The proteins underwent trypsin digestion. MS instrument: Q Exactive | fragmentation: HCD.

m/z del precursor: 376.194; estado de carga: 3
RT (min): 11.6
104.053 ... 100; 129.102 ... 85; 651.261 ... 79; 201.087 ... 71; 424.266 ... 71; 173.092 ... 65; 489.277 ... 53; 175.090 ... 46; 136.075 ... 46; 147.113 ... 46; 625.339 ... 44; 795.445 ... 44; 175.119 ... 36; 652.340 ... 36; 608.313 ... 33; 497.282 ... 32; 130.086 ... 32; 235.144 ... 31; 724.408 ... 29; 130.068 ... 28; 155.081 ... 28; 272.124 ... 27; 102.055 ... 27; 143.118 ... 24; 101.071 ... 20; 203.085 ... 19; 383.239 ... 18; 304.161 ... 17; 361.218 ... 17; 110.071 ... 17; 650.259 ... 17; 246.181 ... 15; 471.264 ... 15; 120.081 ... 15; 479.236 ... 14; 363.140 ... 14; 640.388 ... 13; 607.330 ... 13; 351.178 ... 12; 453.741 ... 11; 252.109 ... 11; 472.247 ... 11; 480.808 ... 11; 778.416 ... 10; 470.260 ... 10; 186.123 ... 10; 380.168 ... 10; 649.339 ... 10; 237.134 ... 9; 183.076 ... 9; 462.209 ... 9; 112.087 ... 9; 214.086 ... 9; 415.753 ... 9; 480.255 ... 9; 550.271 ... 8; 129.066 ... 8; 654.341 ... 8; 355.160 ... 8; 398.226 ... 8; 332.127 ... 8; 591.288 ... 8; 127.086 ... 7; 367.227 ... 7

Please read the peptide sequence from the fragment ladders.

In neutral form, the 3+ precursor at m/z 376.194 has a mass of 1125.560 Da.

For the y series, read from the C-terminus and start from water plus a proton (19.018):
y1 147.113: +128.095 = K
y2 246.181: +99.068 = V
y3 383.239: +137.058 = H
y4 497.282: +114.043 = N
y5 625.339: +128.057 = Q
y6 724.408: +99.069 = V
y7 795.445: +71.037 = A
From the end of the y ladder to the whole peptide (MH+): 331.12 = an unassigned stretch

Starting from a proton (1.007), the b series reads from the N-terminus:
b2 203.085: +202.078 = a gap (could be A + M, or D + S, or T + T, in either order)
b3 332.127: +129.042 = E

From these steps alone: [202.078]EAVQNHVK.

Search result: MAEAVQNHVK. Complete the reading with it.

The gap of 202.078 is MA, calculated 202.078.
Whole peptide: calculated 1125.560 Da, measured 1125.560.

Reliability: high
Fragment ions:
104.053 imm(M)
129.102 y1-H2O
175.090 a2
147.113 y1
625.339 y5
795.445 y7
608.313 y5-NH3
497.282 y4
130.086 y1-NH3
724.408 y6
272.124 AEA internal
102.055 imm(E)
101.071 imm(Q)
203.085 b2
383.239 y3
110.071 imm(H)
246.181 y2
479.236 VQNH internal
351.178 NHV internal
453.741 y8-H2O++
778.416 y7-NH3
380.168 QNH internal
480.255 y4-NH3
398.226 y7++
332.127 b3